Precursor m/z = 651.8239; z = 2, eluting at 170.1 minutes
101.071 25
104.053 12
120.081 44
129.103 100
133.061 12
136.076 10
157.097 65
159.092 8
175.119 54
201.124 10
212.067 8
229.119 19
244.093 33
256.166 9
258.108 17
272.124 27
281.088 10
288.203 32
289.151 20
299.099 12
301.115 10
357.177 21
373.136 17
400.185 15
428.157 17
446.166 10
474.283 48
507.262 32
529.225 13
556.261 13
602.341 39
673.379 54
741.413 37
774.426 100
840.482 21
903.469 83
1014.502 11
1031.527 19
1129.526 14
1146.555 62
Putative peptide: (+43.01)-LDQETAQWLR
Probability correct: 0.99
Bonds covered: 9 of 9; Species: Homo sapiens; Residues the ladder does not order: none
Fragment matches: 101.07: immonium Q | 129.10: a1 | 157.10: b1 | 159.09: immonium W | 175.12: y1 | 244.09: internal DQ | 258.11: internal QE | 272.12: b2 | 288.20: y2 | 373.14: internal DQE | 400.19: b3 | 474.28: y3 | 507.26: y8-H2O^2+ | 529.23: b4 | 602.34: y4 | 673.38: y5 | 774.43: y6 | 903.47: y7 | 1014.50: y8-NH3 | 1031.53: y8 | 1129.53: y9-NH3 | 1146.56: y9

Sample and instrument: The sample was prepared from Homo sapiens. Sample conditions: material: cells; strain: 143B.TK- and its rho0 derivative (mixed); method: SILAC labelling, Q Exactive; silac mix: rho0 cells versus parental 143B.TK- cells. Digestion enzyme: trypsin. The data were collected using HCD fragmentation.